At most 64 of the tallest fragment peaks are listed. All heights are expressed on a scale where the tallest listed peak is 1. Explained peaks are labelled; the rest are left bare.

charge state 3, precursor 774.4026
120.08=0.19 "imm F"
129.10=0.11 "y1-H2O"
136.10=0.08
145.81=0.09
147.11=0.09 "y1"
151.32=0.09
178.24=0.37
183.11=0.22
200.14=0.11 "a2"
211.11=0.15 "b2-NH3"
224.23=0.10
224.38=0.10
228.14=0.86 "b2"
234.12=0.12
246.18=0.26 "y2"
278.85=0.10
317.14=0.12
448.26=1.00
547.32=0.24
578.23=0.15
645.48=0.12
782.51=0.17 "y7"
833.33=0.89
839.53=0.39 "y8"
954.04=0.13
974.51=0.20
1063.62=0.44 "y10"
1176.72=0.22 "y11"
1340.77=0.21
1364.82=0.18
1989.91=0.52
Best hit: INFSDNYQYISHGPLNLVVK
Reliability: fairly confident, 90%
Modifications: none
Elemental formula: C107H161N27O31
Error: +0.3 ppm
Matched intensity: 37%

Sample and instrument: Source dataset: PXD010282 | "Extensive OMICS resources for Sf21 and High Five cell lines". The study's record names Spodoptera frugiperda and Trichoplusia ni. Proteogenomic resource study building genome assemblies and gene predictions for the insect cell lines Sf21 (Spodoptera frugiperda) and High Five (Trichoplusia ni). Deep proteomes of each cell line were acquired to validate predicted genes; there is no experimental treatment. Experimental condition: strain: High Five; material: cells; extract: tryptic peptides, high pH reversed-phase prefractionated; method: MaxQuant Andromeda peak list, HCD FTMS. enzyme=trypsin. Fragment m/z values are singly charged equivalents where a charge could be assigned, and as recorded otherwise.